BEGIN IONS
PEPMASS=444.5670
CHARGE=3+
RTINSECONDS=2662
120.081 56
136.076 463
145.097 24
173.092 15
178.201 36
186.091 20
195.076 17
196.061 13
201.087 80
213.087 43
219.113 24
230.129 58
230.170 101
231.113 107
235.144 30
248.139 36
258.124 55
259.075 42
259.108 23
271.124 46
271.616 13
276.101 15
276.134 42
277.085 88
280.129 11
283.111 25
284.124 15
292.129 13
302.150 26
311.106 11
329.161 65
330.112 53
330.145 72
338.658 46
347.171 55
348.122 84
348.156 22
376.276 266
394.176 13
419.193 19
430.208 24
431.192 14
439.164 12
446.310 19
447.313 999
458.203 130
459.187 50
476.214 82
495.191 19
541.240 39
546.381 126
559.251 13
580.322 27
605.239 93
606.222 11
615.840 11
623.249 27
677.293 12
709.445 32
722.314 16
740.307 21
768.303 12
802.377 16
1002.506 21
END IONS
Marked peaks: 376.28 y1; 447.31 y2; 546.38 y3; 709.45 y4; 276.13 b2; 347.17 b3; 476.21 b4; 623.25 b5; 258.12 b2-H2O; 259.11 b2-NH3; 329.16 b3-H2O; 330.15 b3-NH3; 458.20 b4-H2O; 459.19 b4-NH3; 559.25 b5-CH4SO; 605.24 b5-H2O; 606.22 b5-NH3; 722.31 b6-CH4SO; 768.30 b6-H2O; 248.14 a2; 173.09 internal AE-CO; 201.09 internal AE; 219.11 internal FA; 259.08 internal EM(ox)-H2O; 277.09 internal EM(ox); 283.11 internal M(ox)Y-CO; 311.11 internal M(ox)Y; 330.11 internal AEM(ox)-H2O; 348.12 internal AEM(ox); 348.16 internal FAE; 495.19 internal FAEM(ox); 120.08 immonium F; 136.08 immonium Y; 230.17 cleaved tag
Suggested sequence: QFAEM(ox)YVAK(tmt) (0.99)
Mods: oxidation on M5 and a TMT 6/10/11-plex tag on K9
Molecular formula: C58[13C]4H95N12[15N]O17S
Monoisotopic mass: 1330.6794 Da
Intensity explained: 81%
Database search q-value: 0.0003
Source protein: Elongation factor 2 (Eef2, P58252)
Observed mass: 1330.679 Da
Stretches of unproven order: Q1-F2

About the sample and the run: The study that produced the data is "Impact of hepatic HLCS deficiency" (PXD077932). The biological source of the sample is Mus musculus. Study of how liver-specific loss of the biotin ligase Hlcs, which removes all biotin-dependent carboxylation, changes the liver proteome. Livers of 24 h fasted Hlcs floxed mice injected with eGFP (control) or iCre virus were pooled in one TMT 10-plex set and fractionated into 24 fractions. Experimental condition: run type: fraction series; material: liver; genotype: Hlcs floxed; time: 24 h fasted; tmt mix: eGFP-injected control and iCre-injected Hlcs liver knockout; fraction: 20. The peptides result from digestion with trypsin. The peptide ions were fragmented by HCD; the mass spectrometer was Orbitrap Fusion Lumos.